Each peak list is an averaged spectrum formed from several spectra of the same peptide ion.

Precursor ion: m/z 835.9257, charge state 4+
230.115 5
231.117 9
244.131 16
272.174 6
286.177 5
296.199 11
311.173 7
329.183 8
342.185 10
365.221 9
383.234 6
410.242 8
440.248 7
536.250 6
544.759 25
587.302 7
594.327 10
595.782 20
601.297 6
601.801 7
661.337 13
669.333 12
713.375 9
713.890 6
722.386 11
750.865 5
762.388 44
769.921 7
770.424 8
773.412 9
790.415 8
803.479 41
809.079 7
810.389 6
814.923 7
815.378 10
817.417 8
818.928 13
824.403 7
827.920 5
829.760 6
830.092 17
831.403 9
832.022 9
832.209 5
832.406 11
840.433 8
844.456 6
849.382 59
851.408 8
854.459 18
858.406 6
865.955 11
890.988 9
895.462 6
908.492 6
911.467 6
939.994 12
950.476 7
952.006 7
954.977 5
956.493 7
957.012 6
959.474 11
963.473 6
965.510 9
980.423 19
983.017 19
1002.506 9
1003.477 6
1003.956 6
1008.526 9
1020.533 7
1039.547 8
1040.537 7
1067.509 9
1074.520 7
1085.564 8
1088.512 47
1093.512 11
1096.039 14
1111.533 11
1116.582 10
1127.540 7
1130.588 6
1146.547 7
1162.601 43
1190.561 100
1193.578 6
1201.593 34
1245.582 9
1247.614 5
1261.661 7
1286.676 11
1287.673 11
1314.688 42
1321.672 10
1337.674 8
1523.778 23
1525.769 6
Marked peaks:
y6: 854.46
y8 +AD: 1040.54
y13: 1523.78
y13++: 762.39
y14++ +L: 818.93
y18++: 983.02
y19++ +I: 1039.55
b3 +ALT: 286.18
b10: 963.47
b30+++: 1003.48
y14-NH3++: 810.39
y21-H2O++: 1116.58
b13-H2O: 1245.58
precursor-H2O++++: 831.40
Possible identities:
* ALTGYGDGDIQATISGLALPGETVADQHKQWK (very likely, 90%)
PTMs: none
Elemental formula: C147H230N40O49
Monoisotopic mass: 3339.6735 Da
Bonds covered: 9 of 31

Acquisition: Organism of origin: Escherichia coli. The fragmentation method was HCD.